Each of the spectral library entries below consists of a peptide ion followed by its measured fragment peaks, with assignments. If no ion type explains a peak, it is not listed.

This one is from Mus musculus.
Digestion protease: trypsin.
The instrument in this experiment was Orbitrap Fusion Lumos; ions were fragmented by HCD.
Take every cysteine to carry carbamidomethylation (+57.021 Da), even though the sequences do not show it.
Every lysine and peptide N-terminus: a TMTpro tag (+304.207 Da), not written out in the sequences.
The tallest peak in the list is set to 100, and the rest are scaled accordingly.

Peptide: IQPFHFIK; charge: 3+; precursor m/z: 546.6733
110.071 100 immonium H
120.081 11 immonium F
305.215 10 cleaved tag
390.304 4 a(1)
418.299 20 b(1)
424.770 4 y(4)++
451.320 25 y(1)
464.273 10 b(5)++
518.363 6 a(2)
537.806 3 b(6)++
564.405 22 y(2)
711.474 19 y(3)
762.485 9 a(4)
790.480 25 b(4)
848.535 6 y(4)
Confidence in the match: high, 99%

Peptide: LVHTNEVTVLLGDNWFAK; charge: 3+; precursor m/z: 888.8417
110.071 18 immonium H
120.081 24 immonium F
305.215 24 cleaved tag
378.241 14 b(4)++
418.300 15 b(1)
435.263 15 b(5)++
451.321 70 y(1)
499.784 65 b(6)++
517.367 13 b(2)
522.359 61 y(2)
549.319 30 b(7)++
590.837 100 b(8)-H2O++
599.841 16 b(8)++
640.372 13 b(9)-H2O++
649.377 9 b(9)++
649.876 11 b(9)++ M+1
654.430 15 b(3)
669.426 31 y(3)
705.919 13 b(10)++
1141.595 9 y(7)
1254.688 11 y(8)
1255.691 11 y(8) M+1
Confidence in the match: high, 99%